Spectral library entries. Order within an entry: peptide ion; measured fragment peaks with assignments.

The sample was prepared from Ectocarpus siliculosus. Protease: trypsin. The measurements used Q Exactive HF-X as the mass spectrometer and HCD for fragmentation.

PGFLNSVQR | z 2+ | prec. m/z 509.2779
72.0816	41	imm(V)
74.0608	10	?
84.0450	13	imm(Q-NH3)
84.0814	34	?
86.0970	100	imm(L/I)
87.0557	6	imm(N)
101.0713	8	imm(Q)
102.0555	12	?
104.0535	6	?
110.0717	42	?
112.0872	8	imm(R-NH3)
120.0810	79	imm(F)
123.1173	6	?
127.0868	20	a2
129.0661	6	?
129.1025	76	?
130.0865	11	?
133.0430	5	?
136.0757	31	?
143.1177	9	?
147.1129	19	?
155.0815	94	b2
158.0924	7	y1-NH3
162.0581	6	?
171.1133	7	?
173.0924	5	?
173.1284	7	?
175.1193	47	y1
177.1023	7	?
178.0524	16	?
185.1650	15	?
201.1240	9	?
202.1082	6	?
207.1127	6	?
210.0255	27	?
213.1604	6	?
215.1394	7	?
219.1139	8	?
233.1657	12	?
234.1444	7	?
274.1552	8	a3
286.1502	6	y2-NH3
302.1496	64	b3
303.1796	7	y2
350.1904	6	y6-NH3++
387.2410	13	a4
392.1726	7	?
402.2453	8	y3
415.2326	8	b4
438.2204	6	?
477.7696	10	?
489.2793	28	y4
505.2421	6	?
532.2636	6	?
555.2358	12	?
586.2913	7	y5-NH3
603.3204	69	y5
608.2940	6	?
654.3044	6	?
699.3784	11	y6-NH3
716.4050	42	y6
804.4234	5	?
863.4706	25	y7
920.4939	54	y8
ID confidence: firm, 99%

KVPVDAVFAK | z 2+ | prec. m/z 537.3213
84.0451	5	?
84.0815	31	imm(K-NH3)
86.0971	32	?
87.0560	6	?
101.0714	6	?
101.1080	4	a1
102.0556	8	?
110.0718	8	?
116.0711	7	?
120.0811	25	imm(F)
129.1025	100	y1-H2O
130.0865	18	y1-NH3
136.0760	13	?
143.0816	10	?
147.0770	4	?
147.1130	31	y1
149.0453	4	?
161.0921	12	?
167.0559	7	?
169.1338	8	?
171.0766	10	?
175.1197	10	?
183.1493	6	?
189.0874	11	?
197.1290	5	?
200.1392	4	y2-H2O
218.1503	15	y2
228.1714	5	b2
230.1302	5	?
231.1141	5	?
253.1657	5	?
258.1047	4	?
262.1499	4	?
281.0512	4	?
299.0618	24	?
301.0606	5	?
358.2057	4	?
365.2192	4	y3
383.1927	5	internal PVDA
416.0374	11	?
423.7397	17	y8++
424.2475	6	?
482.2617	4	internal PVDAV
528.7593	13	?
529.2729	7	?
565.2762	12	?
580.3269	6	?
625.3323	5	?
633.3611	4	?
650.3525	7	y6
654.8802	5	?
668.8774	5	?
699.4100	4	?
712.3487	12	?
715.3792	5	?
719.4045	4	?
733.4044	7	?
743.3895	8	?
799.3854	17	?
846.4724	23	y8
857.4297	13	?
886.4081	15	?
900.4713	9	?
928.4669	6	?
ID confidence: firm, 99%

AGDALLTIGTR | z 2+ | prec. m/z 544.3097
81.0707	8	?
84.0450	16	?
84.0814	29	?
86.0971	100	imm(L/I)
101.0715	12	a2
102.0556	15	?
102.0920	6	?
110.0717	19	?
120.0811	60	?
123.1172	36	?
129.0662	17	b2
129.1025	40	?
130.0654	8	?
130.0866	8	?
136.0758	64	?
143.0940	12	?
143.1181	6	?
147.1130	13	?
155.0816	7	?
157.1339	11	?
159.0767	9	?
159.0921	10	?
164.1114	7	?
171.1124	11	?
175.1190	23	y1
181.0970	9	?
183.1492	17	?
184.1335	6	?
185.1290	11	?
197.1287	7	?
199.1086	6	?
200.1396	6	?
202.1074	43	?
216.1233	7	?
228.1329	6	?
238.1194	8	?
244.0927	52	b3
258.1587	7	y2-H2O
272.1720	14	?
284.1858	14	?
284.6833	17	?
287.1341	17	a4
312.1555	7	?
315.1298	28	b4
325.7232	6	?
333.1886	19	y3
369.1864	9	?
374.2513	23	?
382.2087	7	?
383.1925	12	?
400.2186	17	a5
428.2135	10	b5
446.2723	19	y4
485.2895	14	?
516.2590	7	?
547.3200	53	y5
580.3205	12	?
587.8683	6	?
650.3746	19	?
660.4046	65	y6
679.3910	9	?
773.4887	30	y7
774.4819	6	?
844.5170	7	?
ID confidence: firm, 99%